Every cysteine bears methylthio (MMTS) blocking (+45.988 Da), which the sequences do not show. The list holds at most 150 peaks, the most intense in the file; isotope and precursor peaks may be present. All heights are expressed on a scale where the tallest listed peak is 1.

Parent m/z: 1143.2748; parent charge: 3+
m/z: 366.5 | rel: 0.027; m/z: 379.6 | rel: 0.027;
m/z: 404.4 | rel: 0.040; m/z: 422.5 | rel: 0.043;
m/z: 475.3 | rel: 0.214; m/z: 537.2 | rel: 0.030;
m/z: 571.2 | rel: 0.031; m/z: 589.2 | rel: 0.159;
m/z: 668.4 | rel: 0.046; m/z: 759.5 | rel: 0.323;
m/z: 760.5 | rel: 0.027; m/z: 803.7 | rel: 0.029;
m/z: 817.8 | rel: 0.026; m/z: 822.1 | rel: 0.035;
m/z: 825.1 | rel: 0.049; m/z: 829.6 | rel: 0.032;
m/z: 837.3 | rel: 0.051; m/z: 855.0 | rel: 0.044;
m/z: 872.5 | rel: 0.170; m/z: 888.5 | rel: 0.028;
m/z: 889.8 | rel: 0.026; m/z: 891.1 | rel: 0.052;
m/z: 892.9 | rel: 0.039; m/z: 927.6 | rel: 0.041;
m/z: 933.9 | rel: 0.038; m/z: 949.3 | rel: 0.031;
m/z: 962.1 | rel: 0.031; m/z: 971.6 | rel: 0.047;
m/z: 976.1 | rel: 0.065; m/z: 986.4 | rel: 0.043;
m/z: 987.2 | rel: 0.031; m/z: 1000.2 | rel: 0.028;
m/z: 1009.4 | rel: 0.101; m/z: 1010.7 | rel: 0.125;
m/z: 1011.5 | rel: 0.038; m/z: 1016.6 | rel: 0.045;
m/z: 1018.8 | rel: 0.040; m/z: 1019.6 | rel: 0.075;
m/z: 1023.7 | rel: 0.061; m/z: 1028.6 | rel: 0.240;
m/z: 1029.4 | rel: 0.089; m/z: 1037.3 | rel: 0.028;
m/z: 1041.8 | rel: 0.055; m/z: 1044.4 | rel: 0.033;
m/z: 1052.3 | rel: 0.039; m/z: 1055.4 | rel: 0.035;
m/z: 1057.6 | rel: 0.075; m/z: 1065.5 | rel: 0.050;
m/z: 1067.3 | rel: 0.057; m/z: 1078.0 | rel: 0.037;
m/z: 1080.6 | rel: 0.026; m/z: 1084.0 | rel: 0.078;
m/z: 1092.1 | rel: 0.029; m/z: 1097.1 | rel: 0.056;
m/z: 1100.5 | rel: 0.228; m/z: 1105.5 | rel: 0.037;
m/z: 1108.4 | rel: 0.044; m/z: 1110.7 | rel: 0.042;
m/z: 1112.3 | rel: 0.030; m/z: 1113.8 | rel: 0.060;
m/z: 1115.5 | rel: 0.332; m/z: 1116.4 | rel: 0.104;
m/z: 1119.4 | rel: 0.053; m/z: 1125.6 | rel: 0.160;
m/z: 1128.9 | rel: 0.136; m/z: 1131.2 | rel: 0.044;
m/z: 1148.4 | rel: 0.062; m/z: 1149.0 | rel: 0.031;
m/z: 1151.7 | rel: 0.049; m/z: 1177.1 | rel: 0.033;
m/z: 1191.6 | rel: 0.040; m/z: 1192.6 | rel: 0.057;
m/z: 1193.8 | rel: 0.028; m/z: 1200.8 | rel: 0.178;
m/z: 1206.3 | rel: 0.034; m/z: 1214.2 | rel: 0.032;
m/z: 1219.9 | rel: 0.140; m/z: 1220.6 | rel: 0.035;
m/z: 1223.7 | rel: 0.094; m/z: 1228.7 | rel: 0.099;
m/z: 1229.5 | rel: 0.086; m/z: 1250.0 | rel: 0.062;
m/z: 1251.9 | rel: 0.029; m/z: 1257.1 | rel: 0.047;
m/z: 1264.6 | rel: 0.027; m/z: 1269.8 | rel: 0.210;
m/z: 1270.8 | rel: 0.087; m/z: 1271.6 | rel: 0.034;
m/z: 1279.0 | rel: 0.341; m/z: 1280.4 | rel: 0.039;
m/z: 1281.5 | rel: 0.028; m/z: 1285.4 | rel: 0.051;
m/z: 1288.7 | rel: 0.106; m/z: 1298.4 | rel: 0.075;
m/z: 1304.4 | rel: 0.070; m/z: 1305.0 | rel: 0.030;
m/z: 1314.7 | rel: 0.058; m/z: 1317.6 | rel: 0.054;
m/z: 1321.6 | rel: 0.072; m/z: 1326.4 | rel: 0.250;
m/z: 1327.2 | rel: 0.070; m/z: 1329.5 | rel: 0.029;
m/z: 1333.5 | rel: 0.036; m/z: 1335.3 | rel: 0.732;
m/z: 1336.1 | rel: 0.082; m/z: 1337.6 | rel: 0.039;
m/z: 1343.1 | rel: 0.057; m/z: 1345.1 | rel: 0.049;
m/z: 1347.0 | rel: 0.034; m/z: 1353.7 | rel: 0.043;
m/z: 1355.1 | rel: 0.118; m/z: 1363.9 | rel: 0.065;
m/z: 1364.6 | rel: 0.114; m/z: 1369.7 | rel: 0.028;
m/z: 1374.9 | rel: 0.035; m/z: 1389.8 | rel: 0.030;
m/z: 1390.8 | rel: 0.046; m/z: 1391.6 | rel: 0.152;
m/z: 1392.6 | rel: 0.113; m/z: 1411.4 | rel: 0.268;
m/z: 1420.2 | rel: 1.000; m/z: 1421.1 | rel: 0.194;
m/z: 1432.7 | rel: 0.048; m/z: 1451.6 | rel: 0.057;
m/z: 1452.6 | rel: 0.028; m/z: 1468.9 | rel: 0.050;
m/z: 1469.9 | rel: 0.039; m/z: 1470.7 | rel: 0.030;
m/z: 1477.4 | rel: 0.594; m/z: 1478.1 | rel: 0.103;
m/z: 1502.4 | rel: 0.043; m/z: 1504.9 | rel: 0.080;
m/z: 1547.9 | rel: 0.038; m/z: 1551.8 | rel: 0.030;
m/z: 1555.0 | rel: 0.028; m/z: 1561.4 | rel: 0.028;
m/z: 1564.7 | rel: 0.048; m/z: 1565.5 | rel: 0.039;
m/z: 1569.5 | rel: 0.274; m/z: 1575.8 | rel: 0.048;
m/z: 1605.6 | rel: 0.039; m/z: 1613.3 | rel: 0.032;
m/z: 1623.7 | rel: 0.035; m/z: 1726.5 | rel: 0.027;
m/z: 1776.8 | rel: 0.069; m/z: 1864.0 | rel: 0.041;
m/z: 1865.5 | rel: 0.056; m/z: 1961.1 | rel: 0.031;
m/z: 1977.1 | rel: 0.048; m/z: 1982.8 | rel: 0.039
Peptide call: SAAAPKPVGPYNQAVLSGNTLYISGVLGLNPSSGK (near certain)
PTMs: none
Theoretical neutral mass: 3426.8147 Da
Bond coverage: 13 of 34
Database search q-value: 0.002
Protein: Uncharacterized protein (BEMITA_LOCUS1153, A0A9P0EWB0)
Precursor neutral mass: 3426.803 Da
Fragment assignments:
* 475.3 = y5
* 589.2 = y6
* 759.5 = y8
* 872.5 = y9
* 971.6 = y10
* 1028.6 = y11
* 1115.5 = y12
* 1228.7 = y13
* 1391.6 = y14
* 1504.9 = y15
* 1864.0 = y19
* 1977.1 = y20
* 1100.5 = b22^2
* 1200.8 = b24^2
* 1279.0 = b26^2
* 1335.3 = b27^2
* 1420.2 = b29^2
* 1477.4 = b30^2
* 1569.5 = b32^2
* 1269.8 = b26-H2O^2
* 1326.4 = b27-H2O^2
* 1411.4 = b29-H2O^2
* 1125.6 = a12
* 1355.1 = b28-H2O^2 or b28-NH3^2
* 760.5 = y8 iso1
* 1029.4 = y11 iso1
* 1116.4 = y12 iso1
* 1229.5 = y13 iso1
* 1392.6 = y14 iso1

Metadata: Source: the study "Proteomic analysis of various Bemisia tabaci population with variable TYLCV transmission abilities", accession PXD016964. The origin of the sample is Bemisia tabaci. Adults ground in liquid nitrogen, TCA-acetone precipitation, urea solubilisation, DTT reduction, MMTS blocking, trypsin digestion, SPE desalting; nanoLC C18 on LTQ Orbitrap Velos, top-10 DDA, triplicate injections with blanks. Sample conditions: material: whole adult insects; medium: cotton seedlings. The peptides come from proteins digested with trypsin. The instrument in this experiment was LTQ Orbitrap Velos. Fragment masses are of low resolution, good to about 0.5 m/z.